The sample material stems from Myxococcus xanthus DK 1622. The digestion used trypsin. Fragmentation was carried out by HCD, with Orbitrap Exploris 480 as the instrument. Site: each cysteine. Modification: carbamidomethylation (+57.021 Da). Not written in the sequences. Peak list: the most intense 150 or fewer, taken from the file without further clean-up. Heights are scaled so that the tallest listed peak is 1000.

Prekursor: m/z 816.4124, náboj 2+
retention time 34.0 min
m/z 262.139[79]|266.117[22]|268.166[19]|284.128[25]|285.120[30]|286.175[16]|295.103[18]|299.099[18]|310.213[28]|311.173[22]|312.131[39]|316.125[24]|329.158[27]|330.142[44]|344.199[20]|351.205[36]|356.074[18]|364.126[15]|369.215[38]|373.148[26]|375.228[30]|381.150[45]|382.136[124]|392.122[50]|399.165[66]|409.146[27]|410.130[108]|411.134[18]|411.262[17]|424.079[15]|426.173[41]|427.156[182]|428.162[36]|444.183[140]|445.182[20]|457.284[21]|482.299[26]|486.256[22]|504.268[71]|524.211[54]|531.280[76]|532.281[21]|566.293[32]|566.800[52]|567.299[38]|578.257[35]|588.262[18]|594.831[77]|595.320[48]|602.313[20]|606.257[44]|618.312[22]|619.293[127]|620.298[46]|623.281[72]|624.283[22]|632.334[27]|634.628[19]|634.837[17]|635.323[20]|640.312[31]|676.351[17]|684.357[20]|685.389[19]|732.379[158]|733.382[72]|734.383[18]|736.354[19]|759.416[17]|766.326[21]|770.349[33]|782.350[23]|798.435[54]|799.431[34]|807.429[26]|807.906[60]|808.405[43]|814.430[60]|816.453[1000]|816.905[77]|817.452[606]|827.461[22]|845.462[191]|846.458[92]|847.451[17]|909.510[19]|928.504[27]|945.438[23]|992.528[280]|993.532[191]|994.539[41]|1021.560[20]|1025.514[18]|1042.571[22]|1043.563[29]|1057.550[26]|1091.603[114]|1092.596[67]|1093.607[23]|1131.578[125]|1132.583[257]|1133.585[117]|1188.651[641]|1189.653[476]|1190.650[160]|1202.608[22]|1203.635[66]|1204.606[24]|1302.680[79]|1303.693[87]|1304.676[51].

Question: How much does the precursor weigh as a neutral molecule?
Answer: 1630.810 Da = 2 × (m/z − 1.00728).

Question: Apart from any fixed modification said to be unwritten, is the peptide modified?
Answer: No reportable modification.

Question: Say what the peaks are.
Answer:
ion	m/z
y2 +DK	262.14
y3 +I	375.23
y4 +E	504.27
y5 +D	619.29
y6 +L	732.38
y7 +L	845.46
y8 +F	992.53
y9 +V	1091.60
y10 +P	1188.65
y10++	594.83
y11 +N	1302.68
b4	330.14
b5 +N	444.18
b7 +PV	640.31
y4-H2O	486.26
y7-H2O	827.46
b4-H2O	312.13
b5-H2O	426.17
b5-NH3	427.16
b6-NH3	524.21
b7-NH3	623.28
b8-NH3	770.35
p-NH3++	807.91
internal NPV	311.17
internal SNN	316.13
internal PVF	344.20
internal GSNN	373.15
internal PVFL	457.28
internal PVFLLD	685.39
b5-NH3 13C	428.16
b5 13C	445.18
y5 13C	620.30
b7-NH3 13C	624.28
y6 13C	733.38
y6 13C2	734.38
p-NH3++ 13C	808.41
y7 13C	846.46
y8 13C	993.53
y8 13C2	994.54
y10 13C	1189.65
y10 13C2	1190.65
y11 13C	1303.69

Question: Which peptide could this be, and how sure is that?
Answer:
- AGSNNPVFLLDEIDK 0.90

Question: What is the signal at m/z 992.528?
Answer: The peak at m/z 992.528 is y8: the last 8 residues (FLLDEIDK), charge 1+.

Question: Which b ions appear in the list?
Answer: b4, b5 and b7.

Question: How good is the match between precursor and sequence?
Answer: We calculate m/z 816.4174, so the error is -6.1 ppm.

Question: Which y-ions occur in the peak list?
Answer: y2, y3, y4, y5, y6, y7, y8, y9, y10 and y11.